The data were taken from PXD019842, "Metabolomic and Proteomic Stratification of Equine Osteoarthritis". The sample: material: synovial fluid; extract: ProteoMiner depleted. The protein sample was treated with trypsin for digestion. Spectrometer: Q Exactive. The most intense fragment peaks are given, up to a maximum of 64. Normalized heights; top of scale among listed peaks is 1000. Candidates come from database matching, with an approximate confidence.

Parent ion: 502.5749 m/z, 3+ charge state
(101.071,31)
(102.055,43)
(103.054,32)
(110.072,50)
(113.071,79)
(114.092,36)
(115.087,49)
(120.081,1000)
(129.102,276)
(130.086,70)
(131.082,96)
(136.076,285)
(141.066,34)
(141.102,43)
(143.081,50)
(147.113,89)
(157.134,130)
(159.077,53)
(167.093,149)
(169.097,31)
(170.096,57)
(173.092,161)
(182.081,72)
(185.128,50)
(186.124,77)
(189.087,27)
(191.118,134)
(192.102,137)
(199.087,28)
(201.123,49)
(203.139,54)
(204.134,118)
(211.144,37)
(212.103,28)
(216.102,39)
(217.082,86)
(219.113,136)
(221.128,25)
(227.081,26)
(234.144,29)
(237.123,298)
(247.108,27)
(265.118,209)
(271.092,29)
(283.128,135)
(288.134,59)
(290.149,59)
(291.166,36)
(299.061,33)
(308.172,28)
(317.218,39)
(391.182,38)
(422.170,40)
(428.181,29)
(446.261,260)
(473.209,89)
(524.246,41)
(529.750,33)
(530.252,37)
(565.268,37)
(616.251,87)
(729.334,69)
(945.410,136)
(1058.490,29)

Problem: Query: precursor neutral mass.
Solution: In daltons, 1504.703, from (m/z − 1.00728) × 3.

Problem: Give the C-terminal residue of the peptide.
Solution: Lysine [K].

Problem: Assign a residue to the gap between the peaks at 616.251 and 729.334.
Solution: Subtraction gives 113.083, which matches the residue mass of leucine or isoleucine (L/I) (113.084).

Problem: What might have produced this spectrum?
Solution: GTFAALSELH[Carbamidomethyl]C[Carbamidomethyl]DK
Match probability: 90%

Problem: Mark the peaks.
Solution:
102.055,E immonium
110.072,H immonium
120.081,F immonium
129.102,y1-H2O+
130.086,y1-NH3+
131.082,a2+
141.066,b2-H2O+
147.113,y1+
159.077,b2+
288.134,b3-H2O+
290.149,int. FAA
422.170,y3+
473.209,y7++
524.246,int. SELH[Carbamidomethyl]
529.750,y8++
530.252,y8++ isotope
565.268,y9++
616.251,y4+
729.334,y5+
945.410,y7+
1058.490,y8+

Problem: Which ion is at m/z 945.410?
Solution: The ion y7+ gives the peak at m/z 945.410; it corresponds to the last 7 residues (SELHCDK), charge 1+.

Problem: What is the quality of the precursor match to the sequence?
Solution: The error is +3.2 ppm, given a calculated m/z of 502.5733.

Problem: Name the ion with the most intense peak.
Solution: It is F immonium at m/z 120.081: the immonium ion of phenylalanine.

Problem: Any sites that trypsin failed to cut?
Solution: None.